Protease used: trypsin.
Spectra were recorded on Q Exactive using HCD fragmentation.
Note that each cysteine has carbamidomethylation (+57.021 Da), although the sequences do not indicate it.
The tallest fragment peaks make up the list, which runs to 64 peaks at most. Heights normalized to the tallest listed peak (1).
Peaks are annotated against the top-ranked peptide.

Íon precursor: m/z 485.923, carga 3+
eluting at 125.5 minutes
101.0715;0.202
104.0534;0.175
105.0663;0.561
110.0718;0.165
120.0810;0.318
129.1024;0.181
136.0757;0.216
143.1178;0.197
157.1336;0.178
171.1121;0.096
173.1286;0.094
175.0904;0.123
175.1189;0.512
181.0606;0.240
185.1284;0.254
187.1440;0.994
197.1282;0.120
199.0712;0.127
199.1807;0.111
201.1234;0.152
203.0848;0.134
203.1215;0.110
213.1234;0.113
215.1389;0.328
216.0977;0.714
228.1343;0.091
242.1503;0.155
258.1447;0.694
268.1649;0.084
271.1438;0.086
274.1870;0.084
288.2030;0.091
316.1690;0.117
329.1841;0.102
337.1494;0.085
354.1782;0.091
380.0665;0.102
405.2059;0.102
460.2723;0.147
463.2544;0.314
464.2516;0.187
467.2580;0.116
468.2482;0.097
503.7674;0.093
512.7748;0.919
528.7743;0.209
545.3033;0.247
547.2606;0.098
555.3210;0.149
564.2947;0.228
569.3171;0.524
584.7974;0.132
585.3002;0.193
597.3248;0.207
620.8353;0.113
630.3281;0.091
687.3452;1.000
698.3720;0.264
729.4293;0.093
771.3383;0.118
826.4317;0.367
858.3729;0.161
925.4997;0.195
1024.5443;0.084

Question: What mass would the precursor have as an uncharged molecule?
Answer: 1454.747 Da, which is the difference m/z − 1.00728 multiplied by 3.

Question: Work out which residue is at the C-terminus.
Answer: The residue is arginine (R).

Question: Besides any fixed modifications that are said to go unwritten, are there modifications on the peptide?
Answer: None to report.

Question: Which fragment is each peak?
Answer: 101.0715 immonium Q | 104.0534 immonium M | 110.0718 immonium H | 175.1189 y1 | 199.0712 b2-NH3 | 216.0977 b2 | 274.1870 y2 | 316.1690 internal-LAM | 329.1841 b3 | 405.2059 y6-NH3²⁺ | 463.2544 y7²⁺ | 528.7743 y8²⁺ | 564.2947 y9²⁺ | 597.3248 y4 | 620.8353 y10²⁺ | 630.3281 b6 | 698.3720 y5 | 826.4317 y6 | 925.4997 y7

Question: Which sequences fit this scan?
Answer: SQLAMVQTHWVR, very strong

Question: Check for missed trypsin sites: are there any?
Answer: No missed sites.